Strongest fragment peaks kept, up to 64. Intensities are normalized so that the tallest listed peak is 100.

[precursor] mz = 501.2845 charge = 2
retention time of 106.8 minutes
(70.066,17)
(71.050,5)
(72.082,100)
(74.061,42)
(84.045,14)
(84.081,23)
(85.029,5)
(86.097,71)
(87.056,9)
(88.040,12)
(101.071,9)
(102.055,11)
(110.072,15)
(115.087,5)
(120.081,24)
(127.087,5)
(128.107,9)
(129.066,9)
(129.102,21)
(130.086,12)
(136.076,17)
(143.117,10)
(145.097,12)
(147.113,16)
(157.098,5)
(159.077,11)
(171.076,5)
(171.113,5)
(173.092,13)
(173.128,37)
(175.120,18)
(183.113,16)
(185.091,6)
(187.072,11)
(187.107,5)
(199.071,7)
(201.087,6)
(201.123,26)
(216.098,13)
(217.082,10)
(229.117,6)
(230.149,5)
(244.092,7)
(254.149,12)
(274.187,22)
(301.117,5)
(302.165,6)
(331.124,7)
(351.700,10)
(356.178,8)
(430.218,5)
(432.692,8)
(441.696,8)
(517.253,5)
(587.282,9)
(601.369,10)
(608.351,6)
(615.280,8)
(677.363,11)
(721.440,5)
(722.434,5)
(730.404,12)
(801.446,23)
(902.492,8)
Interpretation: SIAQ(+0.98)QLVNK (confidence 75%); else SIAQQLVN(+0.98)K (confidence 20%)
Precursor neutral mass: 1000.554 Da
Peak identities, assuming the first: imm. V 72.08, imm. Q-NH3 84.05, imm. K-NH3 84.08, imm. L/I 86.10, imm. N 87.06, imm. Q 101.07, y1-H2O+ 129.10, y1-NH3+ 130.09, y1+ 147.11, a2+ 173.13, b2-H2O+ 183.11, b2+ 201.12, b3-H2O+ 254.15, y5+ 601.37, y6+ 730.40, y7+ 801.45

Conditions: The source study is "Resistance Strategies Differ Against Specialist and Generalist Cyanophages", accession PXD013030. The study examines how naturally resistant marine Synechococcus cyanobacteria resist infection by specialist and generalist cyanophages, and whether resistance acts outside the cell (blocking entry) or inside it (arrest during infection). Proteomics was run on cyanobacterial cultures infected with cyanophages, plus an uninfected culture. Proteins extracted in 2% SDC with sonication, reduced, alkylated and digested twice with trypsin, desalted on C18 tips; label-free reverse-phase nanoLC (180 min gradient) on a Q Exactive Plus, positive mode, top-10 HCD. Recorded for this sample: organism: Synechococcus; treatment: cyanophage infection. The proteins had been digested by trypsin. For these spectra the fragmentation method was HCD.